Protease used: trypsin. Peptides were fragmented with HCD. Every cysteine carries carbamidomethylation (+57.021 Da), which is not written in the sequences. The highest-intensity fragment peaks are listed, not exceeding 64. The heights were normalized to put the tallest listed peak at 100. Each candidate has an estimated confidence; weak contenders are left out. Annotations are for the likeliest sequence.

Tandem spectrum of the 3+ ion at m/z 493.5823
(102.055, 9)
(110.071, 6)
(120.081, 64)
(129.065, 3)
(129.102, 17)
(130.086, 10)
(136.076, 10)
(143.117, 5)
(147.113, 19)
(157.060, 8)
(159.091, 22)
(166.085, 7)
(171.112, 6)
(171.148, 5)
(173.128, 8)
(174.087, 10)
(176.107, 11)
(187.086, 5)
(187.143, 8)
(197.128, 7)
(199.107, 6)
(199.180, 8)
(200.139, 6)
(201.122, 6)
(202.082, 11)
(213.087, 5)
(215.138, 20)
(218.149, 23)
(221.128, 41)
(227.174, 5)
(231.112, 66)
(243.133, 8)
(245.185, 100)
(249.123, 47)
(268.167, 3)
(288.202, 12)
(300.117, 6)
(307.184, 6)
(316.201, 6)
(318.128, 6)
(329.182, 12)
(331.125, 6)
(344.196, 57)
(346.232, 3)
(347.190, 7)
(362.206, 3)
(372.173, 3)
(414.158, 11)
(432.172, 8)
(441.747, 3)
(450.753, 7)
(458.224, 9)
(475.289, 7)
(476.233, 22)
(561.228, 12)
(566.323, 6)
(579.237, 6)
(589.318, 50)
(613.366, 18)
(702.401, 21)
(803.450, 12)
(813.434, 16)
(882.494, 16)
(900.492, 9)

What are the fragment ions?
Imm-E = 102.055, Imm-F = 120.081, y1-H2O = 129.102, y1-NH3 = 130.086, y1 = 147.113, a2 = 174.087, y2-H2O = 200.139, y2-NH3 = 201.122, b2 = 202.082, y2 = 218.149, SET-H2O internal = 300.117, SET internal = 318.128, y3-H2O = 329.182, b3 = 331.125, y3 = 347.190, LEE internal = 372.173, b4-H2O = 414.158, b4 = 432.172, y8-H2O(2+) = 441.747, y8(2+) = 450.753, y4-H2O = 458.224, y4 = 476.233, b5-H2O = 561.228, b5 = 579.237, y5 = 589.318, y6 = 702.401, y7 = 803.450, y8-H2O = 882.494

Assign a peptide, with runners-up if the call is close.
NSETFPTILEEAK (99%)

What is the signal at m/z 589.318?
m/z 589.318 represents y5, namely the last 5 residues (LEEAK), charge 1+.

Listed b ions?
b2, b3, b4 and b5.